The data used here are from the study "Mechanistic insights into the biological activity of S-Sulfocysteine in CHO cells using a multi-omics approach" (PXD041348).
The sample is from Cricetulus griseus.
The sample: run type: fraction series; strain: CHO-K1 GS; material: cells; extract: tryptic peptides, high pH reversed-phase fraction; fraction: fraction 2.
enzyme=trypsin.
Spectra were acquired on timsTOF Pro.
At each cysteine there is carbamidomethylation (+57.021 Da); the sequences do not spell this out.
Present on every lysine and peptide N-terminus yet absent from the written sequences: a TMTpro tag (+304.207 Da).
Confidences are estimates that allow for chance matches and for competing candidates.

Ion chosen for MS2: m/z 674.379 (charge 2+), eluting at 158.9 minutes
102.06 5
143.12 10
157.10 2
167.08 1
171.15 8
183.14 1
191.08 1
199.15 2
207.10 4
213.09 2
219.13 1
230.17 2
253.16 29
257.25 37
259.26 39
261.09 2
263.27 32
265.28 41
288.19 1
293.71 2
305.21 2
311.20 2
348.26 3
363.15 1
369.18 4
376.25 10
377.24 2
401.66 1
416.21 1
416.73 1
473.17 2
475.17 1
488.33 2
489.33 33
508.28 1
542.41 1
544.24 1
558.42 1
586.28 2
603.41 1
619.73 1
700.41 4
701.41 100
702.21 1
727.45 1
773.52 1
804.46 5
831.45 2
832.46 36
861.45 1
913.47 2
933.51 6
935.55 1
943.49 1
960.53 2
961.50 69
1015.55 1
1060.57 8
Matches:
1. ALPDMEVVGL (0.95)
Modifications: only the fixed ones | Elemental formula: C54[13C]7H103N11[15N]2O18S | Explained intensity: 53% | Bond coverage: 6 of 9 | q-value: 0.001 | Precursor neutral mass: 1346.743 Da | Termini: one end was not made by the enzyme
Identified fragments: 376.25 b1, 489.33 b2, 701.41 b4, 832.46 b5, 961.50 b6, 1060.57 b7, 943.49 b6-H2O, 348.26 a1, 804.46 a5, 933.51 a6, 157.10 int VG, 199.15 int VV, 261.09 int ME, 473.17 int PDME, 102.06 E immonium